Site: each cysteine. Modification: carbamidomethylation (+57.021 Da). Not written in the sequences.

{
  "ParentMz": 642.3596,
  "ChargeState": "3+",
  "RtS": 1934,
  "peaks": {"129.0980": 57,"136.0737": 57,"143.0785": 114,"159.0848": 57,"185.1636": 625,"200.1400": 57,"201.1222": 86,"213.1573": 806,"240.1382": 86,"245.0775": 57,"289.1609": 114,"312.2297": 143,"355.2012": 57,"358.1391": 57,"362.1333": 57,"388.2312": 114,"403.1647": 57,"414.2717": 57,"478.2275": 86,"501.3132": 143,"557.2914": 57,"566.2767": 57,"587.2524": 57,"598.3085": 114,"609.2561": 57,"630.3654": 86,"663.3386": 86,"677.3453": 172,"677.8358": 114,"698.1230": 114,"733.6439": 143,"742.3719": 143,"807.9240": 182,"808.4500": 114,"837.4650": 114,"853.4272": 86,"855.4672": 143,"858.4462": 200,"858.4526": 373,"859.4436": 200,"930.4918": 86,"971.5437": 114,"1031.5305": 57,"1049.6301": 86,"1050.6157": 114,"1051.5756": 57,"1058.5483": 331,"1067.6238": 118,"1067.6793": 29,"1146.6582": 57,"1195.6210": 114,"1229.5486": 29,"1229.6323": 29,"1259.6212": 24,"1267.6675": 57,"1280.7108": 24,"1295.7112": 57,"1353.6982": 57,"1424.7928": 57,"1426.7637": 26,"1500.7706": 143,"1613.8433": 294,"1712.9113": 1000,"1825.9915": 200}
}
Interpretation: VLVLFSAHSLPMEIVNR (confidence 99%)
Mods: none
Formula: C88H145N23O23S
Precursor mass error: -1.8 ppm
Share of listed intensity explained: 63%
Backbone bonds with an ion: 13 of 16
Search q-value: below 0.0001
Neutral mass: 1924.057 Da
Annotated peaks: 185.1636 (a_2), 201.1222 (int(SL)), 213.1573 (b_2), 289.1609 (y_2), 312.2297 (b_3), 388.2312 (y_3), 501.3132 (y_4), 598.3085 (y_10^2+), 630.3654 (y_5), 677.3453 (y_12^2+), 742.3719 (y_13-NH3^2+), 858.4526 (y_7), 971.5437 (y_8), 1049.6301 (b_10-H2O), 1058.5483 (y_9), 1067.6238 (b_10), 1146.6582 (b_11-H2O), 1195.6210 (y_10), 1295.7112 (b_12), 1353.6982 (y_12), 1500.7706 (y_13), 1613.8433 (y_14), 1712.9113 (y_15), 1825.9915 (y_16)

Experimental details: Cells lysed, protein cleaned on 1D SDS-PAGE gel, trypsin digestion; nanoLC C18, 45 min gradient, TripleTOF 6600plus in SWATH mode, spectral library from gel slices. Experimental condition: organism: Schwanniomyces etchellsii; strain: CECT 11406; material: yeast cells. Proteolysis: trypsin. Mass spectrometer used: TripleTOF 6600+.